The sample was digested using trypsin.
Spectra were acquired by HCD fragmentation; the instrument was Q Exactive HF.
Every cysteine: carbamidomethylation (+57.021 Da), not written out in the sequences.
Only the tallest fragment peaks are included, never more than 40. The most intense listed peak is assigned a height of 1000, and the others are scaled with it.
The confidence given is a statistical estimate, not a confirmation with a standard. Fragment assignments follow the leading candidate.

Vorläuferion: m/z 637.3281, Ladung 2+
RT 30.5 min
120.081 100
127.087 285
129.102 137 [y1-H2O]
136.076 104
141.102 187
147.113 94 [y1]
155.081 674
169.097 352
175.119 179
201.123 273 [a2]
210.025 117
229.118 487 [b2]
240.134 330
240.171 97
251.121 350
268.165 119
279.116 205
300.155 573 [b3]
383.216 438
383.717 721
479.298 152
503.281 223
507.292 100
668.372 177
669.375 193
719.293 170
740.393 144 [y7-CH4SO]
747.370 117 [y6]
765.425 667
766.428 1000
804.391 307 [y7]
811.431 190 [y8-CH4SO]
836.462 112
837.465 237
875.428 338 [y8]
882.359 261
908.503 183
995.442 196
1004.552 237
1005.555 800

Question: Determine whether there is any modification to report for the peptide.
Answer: Yes. The peptide carries the following: oxidation on M9.

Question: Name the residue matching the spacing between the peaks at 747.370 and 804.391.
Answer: Here the gap is 57.021, a match for glycine (G) with its residue mass of 57.021.

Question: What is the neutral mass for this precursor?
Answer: In daltons, 1272.642, from (m/z − 1.00728) × 2.

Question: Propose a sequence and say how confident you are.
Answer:
* DLAVAGPEM(+15.99)QVK (prob. 99%)